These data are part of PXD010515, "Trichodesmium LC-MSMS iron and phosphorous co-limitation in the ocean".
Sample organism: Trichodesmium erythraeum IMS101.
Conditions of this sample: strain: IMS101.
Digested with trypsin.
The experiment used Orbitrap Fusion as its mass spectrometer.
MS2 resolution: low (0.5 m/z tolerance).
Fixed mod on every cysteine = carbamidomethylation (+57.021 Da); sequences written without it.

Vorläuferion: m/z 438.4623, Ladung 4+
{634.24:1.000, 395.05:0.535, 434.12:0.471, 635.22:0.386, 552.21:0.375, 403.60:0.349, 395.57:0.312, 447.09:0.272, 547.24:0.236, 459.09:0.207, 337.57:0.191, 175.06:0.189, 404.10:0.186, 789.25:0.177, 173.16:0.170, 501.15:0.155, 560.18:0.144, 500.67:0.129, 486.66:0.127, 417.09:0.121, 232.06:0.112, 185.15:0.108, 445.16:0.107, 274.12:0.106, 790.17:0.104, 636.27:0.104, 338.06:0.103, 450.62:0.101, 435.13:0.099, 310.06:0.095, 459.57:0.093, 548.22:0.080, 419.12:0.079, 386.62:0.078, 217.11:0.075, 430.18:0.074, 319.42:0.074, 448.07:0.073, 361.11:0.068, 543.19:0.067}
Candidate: HGDHLNDQTVSLCVR
Conf.: confident
Lower-ranked matches: none in contention
Modified residues: only the fixed ones | Elemental formula: C71H115N25O25S | Precursor mass error: -0.9 ppm | Share of listed intensity explained: 65% | Bonds covered: 11 of 14 | Protein match: Ferredoxin--NADP reductase (Tery_3658, Q10YF4) | Taxon: Trichodesmium erythraeum
Identified fragments: 175.06 y1, 274.12 y2, 310.06 b3, 337.57 b6²⁺, 395.05 b7²⁺, 417.09 y3-NH3, 419.12 a4, 434.12 y3, 435.13 y3 isotope, 447.09 b4, 448.07 b4 isotope, 450.62 b8-NH3²⁺ or b8-H2O²⁺, 459.09 b8²⁺, 500.67 b9-H2O²⁺, 543.19 b5-NH3, 547.24 y4, 548.22 y4 isotope, 560.18 b5, 634.24 y5, 635.22 y5 isotope, 789.25 b7, 790.17 b7 isotope